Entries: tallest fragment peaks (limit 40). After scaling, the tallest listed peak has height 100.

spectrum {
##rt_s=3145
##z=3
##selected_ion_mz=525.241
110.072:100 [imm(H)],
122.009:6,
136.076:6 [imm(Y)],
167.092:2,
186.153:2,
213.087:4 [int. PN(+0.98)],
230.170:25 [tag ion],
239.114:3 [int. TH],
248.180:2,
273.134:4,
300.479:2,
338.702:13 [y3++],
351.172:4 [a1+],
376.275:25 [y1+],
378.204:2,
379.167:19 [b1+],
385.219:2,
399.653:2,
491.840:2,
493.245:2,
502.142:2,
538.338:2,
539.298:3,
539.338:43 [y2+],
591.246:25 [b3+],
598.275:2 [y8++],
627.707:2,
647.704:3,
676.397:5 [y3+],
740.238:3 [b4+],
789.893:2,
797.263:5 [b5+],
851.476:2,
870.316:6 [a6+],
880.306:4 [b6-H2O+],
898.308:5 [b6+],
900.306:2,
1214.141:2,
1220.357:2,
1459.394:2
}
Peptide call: (+229.16)-C(+45.99)PN(+0.98)C(+45.99)GTHYK(+229.16)
Probability correct: 0.98
Mods: a TMT 6/10/11-plex tag on the N-terminus, methylthio (MMTS) blocking on C1, deamidation on N3, methylthio (MMTS) blocking on C4 and a TMT 6/10/11-plex tag on K9; Elemental formula: C60[13C]8H106N14[15N]2O18S4; Monoisotopic mass: 1572.6963 Da; Share of listed intensity explained: 84%; Backbone bonds with an ion: 7 of 8; Protein: Cytochrome c oxidase subunit 5B, mitochondrial (COX5B, G1TCZ0); Location: 113-121; Precursor neutral mass: 1572.701 Da; Order not shown by the fragments: P2-N3

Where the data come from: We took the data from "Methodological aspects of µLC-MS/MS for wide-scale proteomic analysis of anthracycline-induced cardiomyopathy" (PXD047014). Biological source: Oryctolagus cuniculus. The sample: strain: New Zealand White; material: left ventricular myocardium; tmt channels: daunorubicin-treated and saline control, 3 animals each. Proteolytic enzyme: trypsin. Spectra were acquired by HCD fragmentation; the instrument was Q Exactive.